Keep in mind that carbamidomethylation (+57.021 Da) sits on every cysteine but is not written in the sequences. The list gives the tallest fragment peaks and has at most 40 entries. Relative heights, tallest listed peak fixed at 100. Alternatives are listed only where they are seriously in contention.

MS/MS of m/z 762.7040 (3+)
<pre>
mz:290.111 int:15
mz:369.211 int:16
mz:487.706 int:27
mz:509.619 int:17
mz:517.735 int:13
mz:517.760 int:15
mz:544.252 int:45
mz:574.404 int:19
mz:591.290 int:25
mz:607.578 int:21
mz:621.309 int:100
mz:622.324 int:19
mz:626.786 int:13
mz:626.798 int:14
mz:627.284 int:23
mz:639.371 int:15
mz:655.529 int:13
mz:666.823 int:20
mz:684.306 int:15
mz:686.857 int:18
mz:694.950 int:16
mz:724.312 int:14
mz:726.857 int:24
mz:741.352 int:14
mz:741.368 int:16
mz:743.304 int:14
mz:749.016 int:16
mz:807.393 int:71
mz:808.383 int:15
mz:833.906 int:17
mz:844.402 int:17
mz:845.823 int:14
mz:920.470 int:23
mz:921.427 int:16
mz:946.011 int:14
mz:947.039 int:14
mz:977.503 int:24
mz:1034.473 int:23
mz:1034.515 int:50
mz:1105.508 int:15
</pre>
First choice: RAFSCDPLSAFGGIWGFNQR
Confidence: highly likely, 90%
Theoretical neutral mass: 2285.0800 Da; Share of listed intensity explained: 49%; Bond coverage: 7 of 19; Source protein: Bifunctional purine biosynthesis protein PurH (NEF87_001437, A0ABY6HNS5); Protein positions: 313-332; Organism: Candidatus Lokiarchaeum; Stretches of unproven order: R1-S9, G16-R20
Assigned peaks:
| m/z | ion |
|---|---|
| 369.211 | int PLSA |
| 517.735 | b9^2 |
| 517.760 | y9^2 |
| 544.252 | b10-H2O^2 |
| 591.290 | y10^2 |
| 621.309 | y5 |
| 626.798 | b11^2 |
| 807.393 | y6 |
| 920.470 | y7 |
| 977.503 | y8 |
| 1034.473 | b9 |
| 1034.515 | y9 |
| 1105.508 | b10 |

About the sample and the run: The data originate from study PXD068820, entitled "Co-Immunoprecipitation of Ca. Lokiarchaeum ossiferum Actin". The analysed material came from Candidatus Lokiarchaeum ossiferum. Experimental condition: material: formaldehyde-crosslinked cell lysate; treatment: anti-Lokiactin antibody pull-down; extract: immunoprecipitation, on-bead digest. Proteolytic enzyme: trypsin. Recorded on timsTOF HT.